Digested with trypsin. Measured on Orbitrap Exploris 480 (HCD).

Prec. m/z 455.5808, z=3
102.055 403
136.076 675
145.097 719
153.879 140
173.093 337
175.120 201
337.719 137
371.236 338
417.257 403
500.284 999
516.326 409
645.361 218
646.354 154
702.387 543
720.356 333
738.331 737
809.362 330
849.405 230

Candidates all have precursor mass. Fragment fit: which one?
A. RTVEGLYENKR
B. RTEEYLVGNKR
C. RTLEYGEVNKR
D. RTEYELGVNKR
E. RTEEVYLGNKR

RTLEYGEVNKR (C). Matched fragment ions of the b and y series: 2 for A, 2 for B, 9 for C, 4 for D and 2 for E.

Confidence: 99%
Peak labels:
ion	m/z
b4	500.284
imm. Y	136.076
y6	702.387
y4	516.326
imm. E	102.055
y3	417.257
b3	371.236
b6	720.356
b7	849.405
y5	645.361
y1	175.120